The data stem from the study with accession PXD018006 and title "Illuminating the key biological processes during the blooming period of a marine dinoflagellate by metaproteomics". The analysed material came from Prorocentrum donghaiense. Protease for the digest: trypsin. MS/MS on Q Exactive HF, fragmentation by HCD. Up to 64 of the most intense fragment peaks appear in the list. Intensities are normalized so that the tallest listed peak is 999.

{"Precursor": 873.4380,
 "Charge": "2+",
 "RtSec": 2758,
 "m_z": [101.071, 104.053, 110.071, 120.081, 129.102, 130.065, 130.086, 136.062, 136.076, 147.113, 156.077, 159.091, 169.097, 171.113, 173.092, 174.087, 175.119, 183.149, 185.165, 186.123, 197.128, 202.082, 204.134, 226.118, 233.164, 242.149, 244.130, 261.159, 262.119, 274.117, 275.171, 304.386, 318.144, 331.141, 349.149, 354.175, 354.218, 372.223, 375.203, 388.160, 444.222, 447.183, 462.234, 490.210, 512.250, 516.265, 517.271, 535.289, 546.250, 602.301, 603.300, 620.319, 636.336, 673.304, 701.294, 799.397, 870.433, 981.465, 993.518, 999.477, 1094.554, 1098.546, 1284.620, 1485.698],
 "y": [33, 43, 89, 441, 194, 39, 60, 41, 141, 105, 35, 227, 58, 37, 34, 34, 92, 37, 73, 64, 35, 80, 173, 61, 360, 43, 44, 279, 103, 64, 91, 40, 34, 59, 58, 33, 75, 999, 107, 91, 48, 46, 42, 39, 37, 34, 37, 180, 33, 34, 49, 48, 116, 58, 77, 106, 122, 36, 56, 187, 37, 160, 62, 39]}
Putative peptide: no peptide assigned
Neutral mass: 1744.861 Da